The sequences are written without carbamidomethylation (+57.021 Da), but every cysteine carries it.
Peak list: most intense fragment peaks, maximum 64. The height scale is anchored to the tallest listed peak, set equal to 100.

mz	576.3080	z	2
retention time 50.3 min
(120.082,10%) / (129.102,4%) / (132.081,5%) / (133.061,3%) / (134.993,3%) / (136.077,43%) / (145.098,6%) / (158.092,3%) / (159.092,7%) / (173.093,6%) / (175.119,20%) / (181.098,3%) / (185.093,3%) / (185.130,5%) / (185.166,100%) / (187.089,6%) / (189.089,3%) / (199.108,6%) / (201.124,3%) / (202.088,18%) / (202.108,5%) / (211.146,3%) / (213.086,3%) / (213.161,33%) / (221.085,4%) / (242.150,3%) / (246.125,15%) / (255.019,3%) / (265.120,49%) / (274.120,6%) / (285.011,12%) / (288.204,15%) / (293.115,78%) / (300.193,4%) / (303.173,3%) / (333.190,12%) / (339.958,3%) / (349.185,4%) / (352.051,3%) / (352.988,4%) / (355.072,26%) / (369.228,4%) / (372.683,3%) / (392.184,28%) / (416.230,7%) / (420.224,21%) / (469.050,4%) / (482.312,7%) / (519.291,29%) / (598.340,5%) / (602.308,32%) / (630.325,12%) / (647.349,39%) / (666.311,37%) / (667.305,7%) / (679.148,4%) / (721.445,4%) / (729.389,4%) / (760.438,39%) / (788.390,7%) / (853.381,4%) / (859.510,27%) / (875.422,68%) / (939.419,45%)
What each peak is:
mz,ion
175.119,y1
349.185,y3
420.224,y4
519.291,y5
647.349,y6
760.438,y7
859.510,y8
293.115,b2
392.184,b3
158.092,y1-NH3
630.325,y6-NH3
265.120,a2
136.077,imm Y
ID: YEVLQVASSR
Match confidence: 0.99
Modifications: none; Formula: C50H82N14O17; Explained intensity: 40%; Backbone bonds with an ion: 7 of 9; Protein's organism: Homo sapiens; Observed mass: 1150.601 Da; Order not shown by the fragments: Y1-E2

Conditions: Sample: Homo sapiens. How were the ions fragmented? By HCD.